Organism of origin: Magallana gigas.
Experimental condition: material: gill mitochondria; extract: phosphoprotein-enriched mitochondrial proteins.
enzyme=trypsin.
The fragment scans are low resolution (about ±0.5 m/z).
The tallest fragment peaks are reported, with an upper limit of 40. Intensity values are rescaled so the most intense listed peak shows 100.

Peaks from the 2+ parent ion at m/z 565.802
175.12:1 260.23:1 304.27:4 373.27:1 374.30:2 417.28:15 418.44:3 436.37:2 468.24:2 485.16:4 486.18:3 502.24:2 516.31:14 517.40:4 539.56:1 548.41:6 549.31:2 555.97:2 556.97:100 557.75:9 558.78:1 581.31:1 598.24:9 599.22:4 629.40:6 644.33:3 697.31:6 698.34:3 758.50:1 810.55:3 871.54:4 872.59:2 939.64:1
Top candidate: QMNQIVLER
Conf.: 0.99
Theoretical neutral mass: 1129.5914 Da | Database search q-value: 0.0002
Matched peaks:
- y1, 175.12
- y2, 304.27
- y3, 417.28
- y4, 516.31
- y5, 629.40
- y7, 871.54
- b4, 502.24
- b4-NH3, 485.16
- b5-NH3, 598.24
- b6-NH3, 697.31
- b7-NH3, 810.55
- precursor-H2O^2, 556.97
- y3 13C, 418.44
- y4 13C, 517.40
- b5-NH3 13C, 599.22
- b6-NH3 13C, 698.34
- y7 13C, 872.59